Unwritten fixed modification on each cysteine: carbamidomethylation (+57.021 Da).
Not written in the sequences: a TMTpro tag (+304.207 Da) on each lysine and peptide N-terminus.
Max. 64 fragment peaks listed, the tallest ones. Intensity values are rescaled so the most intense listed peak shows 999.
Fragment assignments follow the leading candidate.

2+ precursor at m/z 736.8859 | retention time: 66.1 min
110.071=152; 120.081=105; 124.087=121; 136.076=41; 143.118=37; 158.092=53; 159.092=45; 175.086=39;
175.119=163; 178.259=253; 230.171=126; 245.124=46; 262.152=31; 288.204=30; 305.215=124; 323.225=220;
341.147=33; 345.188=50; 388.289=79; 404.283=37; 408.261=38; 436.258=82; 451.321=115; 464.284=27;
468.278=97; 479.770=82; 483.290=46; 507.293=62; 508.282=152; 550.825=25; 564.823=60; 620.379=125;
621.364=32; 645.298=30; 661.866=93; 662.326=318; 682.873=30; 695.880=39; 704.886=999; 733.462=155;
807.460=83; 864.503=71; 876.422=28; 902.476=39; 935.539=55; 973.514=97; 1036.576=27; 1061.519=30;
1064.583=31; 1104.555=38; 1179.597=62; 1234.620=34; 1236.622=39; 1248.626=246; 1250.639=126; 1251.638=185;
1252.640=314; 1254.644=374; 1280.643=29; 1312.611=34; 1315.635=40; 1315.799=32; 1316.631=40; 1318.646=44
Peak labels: 158.09 (y1-17), 175.12 (y1), 245.12 (y2-17), 262.15 (y2), 305.22 (whole tag), 345.19 (y3-64), 408.26 (a1), 436.26 (b1), 507.29 (b2), 620.38 (b3), 704.89 (parent-64^2), 733.46 (b4), 864.50 (b5), 902.48 (y8-64), 935.54 (b6), 973.51 (y9-64), 1064.58 (b7), 1280.64 (b9-18)
Candidates:
* MALLMAEM(+15.99)SR, high
Mods: oxidation on M8; Elemental formula: C55[13C]7H110N14[15N]2O18S3; Calculated mass: 1471.7522 Da; Mass error: +3.4 ppm; From protein: Vinculin (Vcl, Q64727); Stretches of unproven order: none

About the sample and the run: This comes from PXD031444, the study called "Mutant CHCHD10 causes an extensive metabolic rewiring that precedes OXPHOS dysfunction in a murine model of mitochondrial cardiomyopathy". This one is from Mus musculus. Proteolysis was carried out with trypsin. Spectra were recorded on Orbitrap Fusion Lumos using HCD fragmentation.